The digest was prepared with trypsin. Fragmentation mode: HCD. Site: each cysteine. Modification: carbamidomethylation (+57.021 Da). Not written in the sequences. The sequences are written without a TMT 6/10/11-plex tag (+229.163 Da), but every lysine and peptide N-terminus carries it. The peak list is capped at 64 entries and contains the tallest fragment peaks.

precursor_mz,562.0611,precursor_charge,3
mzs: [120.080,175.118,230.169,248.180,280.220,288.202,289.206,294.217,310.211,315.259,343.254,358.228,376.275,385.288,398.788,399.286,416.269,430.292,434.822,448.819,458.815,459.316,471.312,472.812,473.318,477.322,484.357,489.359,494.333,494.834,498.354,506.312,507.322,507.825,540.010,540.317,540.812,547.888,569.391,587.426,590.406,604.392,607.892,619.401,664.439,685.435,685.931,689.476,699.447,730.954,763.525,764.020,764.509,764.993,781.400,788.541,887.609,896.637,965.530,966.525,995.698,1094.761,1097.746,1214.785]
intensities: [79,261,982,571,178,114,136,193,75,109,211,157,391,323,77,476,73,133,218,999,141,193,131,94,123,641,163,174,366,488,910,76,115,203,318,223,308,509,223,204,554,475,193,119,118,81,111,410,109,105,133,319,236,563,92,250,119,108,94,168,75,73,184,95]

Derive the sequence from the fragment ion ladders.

The precursor, m/z 562.0611 with charge state 3+, has neutral mass 1683.161 Da.

Beginning at water plus a proton (19.018), read the y ions from the C-terminus:
y1 376.275: +357.257 = K(+229.16)
y2 477.322: +101.047 = T
y3 590.406: +113.084 = L/I
y4 689.476: +99.070 = V
y5 788.541: +99.065 = V
y6 887.609: +99.068 = V
y8 1097.746: +210.137 = tentatively L/I + P, order unknown
MH+ exceeds the last y ion by 586.42, corresponding to K(+229.16) with the terminal +229.16

For the b series, read from the N-terminus and start from a proton (1.007):
b1 587.426: +586.419 = K(+229.16) with the terminal +229.16
b? 896.637: +309.211 = residues not identified by this step
b? 995.698: +99.061 = V
b? 1094.761: +99.063 = V
Beyond the last b ion, up to the whole peptide (MH+, less water): 571.40 = residues not identified by this step

These singly charged ions give only part of the sequence: K<gap 210.137>VVVLTK. Any L could be I.

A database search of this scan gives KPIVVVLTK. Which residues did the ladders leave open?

The gap of 210.137 is PI, calculated 210.137.
Whole peptide: calculated 1683.163 Da, measured 1683.161.

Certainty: 0.99
Peak annotations: 448.819 (b4 2+), 230.169 (tag ion), 498.354 (b5 2+), 477.322 (y2), 590.406 (y3), 547.888 (b6 2+), 399.286 (b3 2+), 689.476 (y4), 376.275 (y1), 788.541 (y5), 587.426 (b1), 459.316 (y2-H2O), 294.217 (b1 2+), 1097.746 (y8), 887.609 (y6), 896.637 (b4), 310.211 (int. PIV), 995.698 (b5), 1094.761 (b6)